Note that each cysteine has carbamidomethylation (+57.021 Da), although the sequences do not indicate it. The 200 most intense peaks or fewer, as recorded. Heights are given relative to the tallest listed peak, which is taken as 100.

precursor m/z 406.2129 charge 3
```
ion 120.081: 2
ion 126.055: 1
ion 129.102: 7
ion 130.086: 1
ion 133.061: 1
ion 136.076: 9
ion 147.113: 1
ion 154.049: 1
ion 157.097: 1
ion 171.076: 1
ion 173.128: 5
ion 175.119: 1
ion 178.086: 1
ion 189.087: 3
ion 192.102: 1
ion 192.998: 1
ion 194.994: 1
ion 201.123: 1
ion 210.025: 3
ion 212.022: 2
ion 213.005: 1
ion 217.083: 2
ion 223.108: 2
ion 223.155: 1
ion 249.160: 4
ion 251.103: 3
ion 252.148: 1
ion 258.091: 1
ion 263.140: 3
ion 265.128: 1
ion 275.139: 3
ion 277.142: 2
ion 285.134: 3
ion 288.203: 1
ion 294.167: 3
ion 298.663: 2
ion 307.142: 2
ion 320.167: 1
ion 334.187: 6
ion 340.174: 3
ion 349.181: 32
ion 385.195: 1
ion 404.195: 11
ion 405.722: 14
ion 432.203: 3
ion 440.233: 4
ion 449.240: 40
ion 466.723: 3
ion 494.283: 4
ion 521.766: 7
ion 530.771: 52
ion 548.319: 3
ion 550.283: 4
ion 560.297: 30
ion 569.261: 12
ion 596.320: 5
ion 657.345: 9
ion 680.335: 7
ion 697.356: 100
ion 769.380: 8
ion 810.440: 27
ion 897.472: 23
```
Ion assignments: 129.102 = a1, 130.086 = y1-NH3, 136.076 = immonium Y, 147.113 = y1, 157.097 = b1, 173.128 = int(SI-CO), 201.123 = int(SI), 223.108 = int(YS-CO), 251.103 = int(YS), 258.091 = int(PC), 294.167 = int(HR), 307.142 = y2, 349.181 = y5++, 404.195 = y3, 440.233 = y7-H2O++, 449.240 = y7++, 494.283 = int(SIHR), 521.766 = y8-H2O++, 530.771 = y8++, 560.297 = y4, 680.335 = y5-NH3, 697.356 = y5, 810.440 = y6, 897.472 = y7
Candidates:
  [Carbamyl]-LYSIHRPCK	high
Modified residues: carbamylation on the N-terminus
Chemical formula: C53H85N17O14S
Mass error: -1.1 ppm
Backbone bonds with an ion: 8 of 8
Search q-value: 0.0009
Source protein: Microfibrillar-associated protein 2 (MFAP2, P55001)
Location: 107-115
Taxon: Homo sapiens
Neutral mass: 1215.617 Da

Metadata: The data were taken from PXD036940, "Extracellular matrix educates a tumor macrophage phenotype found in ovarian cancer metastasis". Species: Homo sapiens. The sample: clinical group: ovarian cancer metastasis; extract: ECM enrichment, urea solubilization, trypsin digest. Digested with trypsin. MS/MS acquired on Q Exactive.